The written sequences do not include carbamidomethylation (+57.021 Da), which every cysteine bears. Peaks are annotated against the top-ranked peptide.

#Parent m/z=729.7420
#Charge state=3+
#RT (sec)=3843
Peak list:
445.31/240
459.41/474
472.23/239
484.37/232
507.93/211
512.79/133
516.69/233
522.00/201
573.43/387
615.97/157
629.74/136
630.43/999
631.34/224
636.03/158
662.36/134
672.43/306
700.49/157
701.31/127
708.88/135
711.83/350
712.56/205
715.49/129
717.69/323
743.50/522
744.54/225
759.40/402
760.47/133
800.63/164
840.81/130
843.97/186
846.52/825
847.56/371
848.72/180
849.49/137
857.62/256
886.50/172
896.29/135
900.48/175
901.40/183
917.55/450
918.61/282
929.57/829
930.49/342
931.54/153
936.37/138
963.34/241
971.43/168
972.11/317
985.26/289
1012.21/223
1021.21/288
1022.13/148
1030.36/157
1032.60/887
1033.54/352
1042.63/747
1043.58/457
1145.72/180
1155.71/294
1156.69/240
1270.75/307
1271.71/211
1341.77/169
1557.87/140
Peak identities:
| m/z | ion |
|---|---|
| 445.31 | y5 |
| 459.41 | y10²⁺ |
| 507.93 | y11-H2O²⁺ |
| 516.69 | y11²⁺ |
| 522.00 | b10²⁺ |
| 573.43 | y6 |
| 630.43 | y7 |
| 631.34 | y7 iso1 |
| 636.03 | b12²⁺ |
| 672.43 | b6 |
| 743.50 | b7 |
| 744.54 | b7 iso1 |
| 759.40 | y8 |
| 760.47 | y8 iso1 |
| 800.63 | b8 |
| 846.52 | y9 |
| 847.56 | y9 iso1 |
| 900.48 | b18²⁺ or y10-NH3 |
| 917.55 | y10 |
| 918.61 | y10 iso1 |
| 929.57 | b9 |
| 930.49 | b9 iso1 |
| 936.37 | b19²⁺ |
| 971.43 | b20²⁺ |
| 985.26 | y20²⁺ |
| 1012.21 | b21-H2O²⁺ |
| 1021.21 | b21²⁺ |
| 1032.60 | y11 |
| 1033.54 | y11 iso1 |
| 1042.63 | b10 |
| 1043.58 | b10 iso1 |
| 1145.72 | y12 |
| 1155.71 | b11 |
| 1156.69 | b11 iso1 |
| 1270.75 | b12 |
| 1271.71 | b12 iso1 |
| 1341.77 | b13 |
| 1557.87 | b15 |
Proposed peptide: SMALRLAGELLDASEGKGAAVK - 99%
Calculated monoisotopic mass: 2186.1729 Da | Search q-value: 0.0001 | Precursor neutral mass: 2186.204 Da

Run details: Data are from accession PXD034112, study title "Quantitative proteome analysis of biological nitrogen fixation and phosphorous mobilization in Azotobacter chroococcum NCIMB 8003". Label-free quantitative proteomics of the free-living diazotroph Azotobacter chroococcum grown under nitrogen-fixing (diazotrophic) and/or phosphorus-mobilizing conditions. Cells were sampled at matched growth and consumption rates to compare proteome changes between conditions. The dataset was later reanalysed to test how statistical methods affect functional enrichment. Recorded for this sample: organism: Azotobacter chroococcum; strain: NCIMB 8003; material: cells. Proteins were digested with trypsin. Peptides were fragmented with CID and the spectra were recorded on Orbitrap Fusion. Fragment m/z values are accurate only to about 0.5.